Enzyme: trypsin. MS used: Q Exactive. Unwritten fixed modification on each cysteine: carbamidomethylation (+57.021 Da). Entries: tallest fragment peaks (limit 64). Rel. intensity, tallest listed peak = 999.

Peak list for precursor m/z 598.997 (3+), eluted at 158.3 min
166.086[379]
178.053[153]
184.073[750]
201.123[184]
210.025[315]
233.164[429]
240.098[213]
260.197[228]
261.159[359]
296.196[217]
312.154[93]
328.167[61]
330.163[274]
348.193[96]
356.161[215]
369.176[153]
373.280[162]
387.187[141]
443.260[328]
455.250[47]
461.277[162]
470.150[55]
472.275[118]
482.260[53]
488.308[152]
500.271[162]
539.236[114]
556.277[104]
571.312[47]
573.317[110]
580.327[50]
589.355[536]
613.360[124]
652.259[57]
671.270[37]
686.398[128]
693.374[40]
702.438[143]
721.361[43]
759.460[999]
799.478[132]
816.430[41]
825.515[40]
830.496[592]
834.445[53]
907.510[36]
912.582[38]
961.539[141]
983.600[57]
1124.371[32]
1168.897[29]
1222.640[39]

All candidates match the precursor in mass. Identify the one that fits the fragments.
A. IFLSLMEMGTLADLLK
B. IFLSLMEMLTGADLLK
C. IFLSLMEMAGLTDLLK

Best fit: C
Matched ions (b and y): 8 for A, 8 for B and 11 for C.

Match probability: 0.99
Explained peaks: 260.197: y2, 373.280: y3, 488.308: y4, 589.355: y5, 702.438: y6, 759.460: y7, 830.496: y8, 961.539: y9, 261.159: b2, 461.277: b4, 834.445: b7, 443.260: b4-H2O, 816.430: b7-H2O, 233.164: a2, 201.123: internal LS, 312.154: internal LTD-H2O, 330.163: internal LTD, 348.193: internal FLS, 387.187: internal GLTD